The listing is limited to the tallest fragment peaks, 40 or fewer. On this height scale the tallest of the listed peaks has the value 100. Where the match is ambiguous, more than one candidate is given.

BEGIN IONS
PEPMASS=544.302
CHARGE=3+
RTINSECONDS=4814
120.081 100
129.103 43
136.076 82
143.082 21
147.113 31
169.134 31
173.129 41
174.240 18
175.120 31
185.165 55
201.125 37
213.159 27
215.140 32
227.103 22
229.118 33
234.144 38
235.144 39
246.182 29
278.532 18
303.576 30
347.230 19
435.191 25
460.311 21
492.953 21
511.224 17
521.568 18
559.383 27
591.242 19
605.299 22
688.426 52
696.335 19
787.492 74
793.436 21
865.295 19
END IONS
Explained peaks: [(147.113, "y1 +K"), (234.144, "y2 +S"), (347.230, "y3 +L"), (460.311, "y4 +L"), (559.383, "y5 +V"), (688.426, "y6 +E"), (787.492, "y7 +V"), (201.125, "b2 +LS"), (129.103, "y1-18"), (173.129, "a2")]
What it could be:
- LSTANDEIVEVLLSK (confidence 99%)
Mods: none; Elemental formula: C71H123N17O26; Calculated monoisotopic mass: 1629.8825 Da; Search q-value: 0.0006; Measured neutral mass: 1629.884 Da; Residues the ladder does not order: L1-S2, T3-I8

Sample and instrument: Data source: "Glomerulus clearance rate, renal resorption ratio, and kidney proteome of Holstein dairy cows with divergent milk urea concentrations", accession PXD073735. Species of origin: Bos taurus. The sample: strain: German Holstein; material: kidney cortex and medulla; medium: total mixed ration, 15% crude protein. enzyme=trypsin. Which instrument? Q Exactive HF.